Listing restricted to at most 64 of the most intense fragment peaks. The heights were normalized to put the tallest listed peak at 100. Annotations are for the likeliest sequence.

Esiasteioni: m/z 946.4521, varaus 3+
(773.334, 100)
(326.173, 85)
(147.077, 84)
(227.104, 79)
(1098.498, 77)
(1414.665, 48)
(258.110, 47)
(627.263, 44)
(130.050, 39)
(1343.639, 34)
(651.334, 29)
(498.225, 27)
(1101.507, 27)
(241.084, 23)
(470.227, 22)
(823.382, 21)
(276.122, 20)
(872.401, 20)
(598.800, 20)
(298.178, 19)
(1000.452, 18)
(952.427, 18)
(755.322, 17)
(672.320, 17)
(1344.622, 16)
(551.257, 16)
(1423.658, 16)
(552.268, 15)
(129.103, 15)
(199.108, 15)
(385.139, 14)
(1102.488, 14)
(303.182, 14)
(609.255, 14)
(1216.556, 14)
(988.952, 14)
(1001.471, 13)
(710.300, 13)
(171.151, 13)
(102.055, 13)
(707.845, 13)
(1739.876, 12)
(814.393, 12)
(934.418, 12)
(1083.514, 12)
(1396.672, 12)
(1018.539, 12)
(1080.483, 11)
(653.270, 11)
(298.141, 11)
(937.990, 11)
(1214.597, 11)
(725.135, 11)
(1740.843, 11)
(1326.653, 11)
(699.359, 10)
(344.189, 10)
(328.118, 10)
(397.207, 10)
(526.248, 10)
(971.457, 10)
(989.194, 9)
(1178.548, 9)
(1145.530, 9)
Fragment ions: 773.334: y7+ | 326.173: internal PEV | 147.077: y1+ | 227.104: internal PE | 1098.498: y10+ | 1414.665: b13+ | 258.110: y2-H2O+ | 627.263: internal PDDGLE | 130.050: y1-NH3+ | 1343.639: b12+ | 651.334: internal PEVPEV | 1101.507: b10+ | 276.122: y2+ | 872.401: y8+ | 598.800: b11-H2O++ | 1000.452: b9+ | 755.322: y7-H2O+ | 672.320: b12++ | 551.257: b10++ | 1423.658: y13+ | 552.268: internal PEVPE | 199.108: internal PE-CO | 385.139: internal PDDG | 1216.556: b23-NH3++ | 171.151: a2+ | 102.055: imm. E | 707.845: b13++ | 814.393: b7+ | 1083.514: b10-H2O+ | 1396.672: b13-H2O+ | 1080.483: y10-H2O+ | 298.141: internal EAP | 1214.597: b11+ | 699.359: b6+ | 397.207: internal APEV
Interpretation: VVNKEEDGETLEAPEVPEVPDDGLEQ
Confidence in the match: 0.90
Competing matches: none
Modifications: none
Monoisotopic mass: 2836.3138 Da
Error: +7.3 ppm
Matched intensity: 72%
Backbone bonds with an ion: 12 of 25
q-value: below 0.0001
Species: Acididesulfobacillus acetoxydans
Residues the ladder does not order: V1-E6, G8-E9, P14-V16, P17-E18, P20-L24

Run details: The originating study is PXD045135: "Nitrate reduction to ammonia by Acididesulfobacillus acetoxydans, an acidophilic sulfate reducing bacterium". Sample from Acididesulfobacillus acetoxydans. Experimental condition: strain: DSM 29876; material: cells; medium: anoxic basal medium with glycerol and yeast extract; time: mid-exponential phase; treatment: nitrate as electron acceptor (20 mM nitrate). Peptides were produced with trypsin as the protease. Fragment spectra were generated by HCD and measured on Orbitrap Exploris 480.